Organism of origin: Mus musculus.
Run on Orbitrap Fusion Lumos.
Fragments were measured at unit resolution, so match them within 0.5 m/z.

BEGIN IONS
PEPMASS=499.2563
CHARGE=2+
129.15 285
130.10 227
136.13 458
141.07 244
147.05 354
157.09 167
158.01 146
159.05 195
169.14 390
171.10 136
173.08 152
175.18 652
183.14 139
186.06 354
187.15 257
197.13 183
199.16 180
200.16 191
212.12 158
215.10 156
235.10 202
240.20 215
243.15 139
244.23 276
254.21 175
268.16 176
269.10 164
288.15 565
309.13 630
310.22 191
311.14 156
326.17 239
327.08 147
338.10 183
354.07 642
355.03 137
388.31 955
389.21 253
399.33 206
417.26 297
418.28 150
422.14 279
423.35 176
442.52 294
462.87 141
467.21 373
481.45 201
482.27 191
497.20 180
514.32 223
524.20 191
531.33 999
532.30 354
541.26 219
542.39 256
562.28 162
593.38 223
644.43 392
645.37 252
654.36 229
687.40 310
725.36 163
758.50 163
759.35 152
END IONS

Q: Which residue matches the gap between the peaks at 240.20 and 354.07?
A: Difference 113.87, in line with asparagine (N) (residue mass 114.04).

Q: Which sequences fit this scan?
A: [Ammonia-loss]-QGANINEIR [almost certain]

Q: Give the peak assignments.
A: [(141.07, "a2"), (169.14, "b2"), (175.18, "y1"), (212.12, "a3"), (240.20, "b3"), (288.15, "y2"), (354.07, "b4"), (355.03, "b4+i"), (417.26, "y3"), (467.21, "b5"), (514.32, "y4-17"), (531.33, "y4"), (532.30, "y4+i"), (644.43, "y5"), (758.50, "y6")]

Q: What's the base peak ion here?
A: m/z 531.33 is y4: the last 4 residues (NEIR), charge 1+.